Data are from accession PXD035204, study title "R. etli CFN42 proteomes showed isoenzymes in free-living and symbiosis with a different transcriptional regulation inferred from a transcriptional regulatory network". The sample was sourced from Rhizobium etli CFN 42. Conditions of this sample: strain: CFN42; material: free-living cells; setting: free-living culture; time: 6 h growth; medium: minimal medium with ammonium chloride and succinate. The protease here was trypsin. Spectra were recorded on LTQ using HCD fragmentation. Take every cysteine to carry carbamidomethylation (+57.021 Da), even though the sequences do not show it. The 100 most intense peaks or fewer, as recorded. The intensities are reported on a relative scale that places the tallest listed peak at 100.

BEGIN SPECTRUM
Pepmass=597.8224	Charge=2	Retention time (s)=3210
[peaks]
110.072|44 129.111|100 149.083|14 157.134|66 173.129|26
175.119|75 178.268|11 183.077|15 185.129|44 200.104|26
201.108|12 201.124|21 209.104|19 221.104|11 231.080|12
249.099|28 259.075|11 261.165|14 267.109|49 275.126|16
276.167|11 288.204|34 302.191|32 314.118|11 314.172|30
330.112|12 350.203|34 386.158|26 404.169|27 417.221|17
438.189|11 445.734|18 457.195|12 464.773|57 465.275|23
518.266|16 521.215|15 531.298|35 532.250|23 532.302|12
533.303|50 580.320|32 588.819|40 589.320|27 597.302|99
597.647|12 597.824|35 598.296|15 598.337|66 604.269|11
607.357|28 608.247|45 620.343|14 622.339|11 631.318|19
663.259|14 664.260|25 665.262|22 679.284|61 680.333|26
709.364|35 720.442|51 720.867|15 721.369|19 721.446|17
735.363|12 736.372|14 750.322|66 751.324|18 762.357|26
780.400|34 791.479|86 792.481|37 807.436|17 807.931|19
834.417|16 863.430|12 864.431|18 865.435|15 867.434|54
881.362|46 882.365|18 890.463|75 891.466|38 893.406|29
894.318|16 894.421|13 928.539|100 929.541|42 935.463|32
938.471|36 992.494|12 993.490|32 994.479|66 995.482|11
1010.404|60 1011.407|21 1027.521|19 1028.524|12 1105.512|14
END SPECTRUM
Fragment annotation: 110.07 is imm(H) | 175.12 is y1 | 249.10 is b2-H2O | 267.11 is b2 | 288.20 is y2 | 386.16 is b3-H2O | 404.17 is b3 | 457.20 is b4-H2O | 464.77 is y8 2+ | 465.28 is y8 2+ isotope | 533.30 is y9 2+ | 588.82 is p-H2O 2+ | 589.32 is p-H2O 2+ isotope | 597.82 is p 2+ | 607.36 is y5 | 720.44 is y6 | 721.45 is y6 isotope | 735.36 is b6 | 791.48 is y7 | 792.48 is y7 isotope | 928.54 is y8 | 929.54 is y8 isotope
Candidate peptides:
1) EHHAIFTAIR | 99%
Mods: none; Precursor mass error: -0.2 ppm; Intensity explained: 30%; Cleavages seen: 8 of 9; From protein: Transcriptional regulator protein, GntR family (RHE_PE00398, Q2K138); Species: Rhizobium etli; Neutral mass: 1193.630 Da; Order not shown by the fragments: T7-A8
Probably co-isolated: AIEMAASACDR (2+, m/z 597.77): 185.13 is b2 | 314.17 is b3 | 521.22 is y4 | 608.25 is y5 | 679.28 is y6 | 750.32 is y7 | 881.36 is y8 | 1010.40 is y9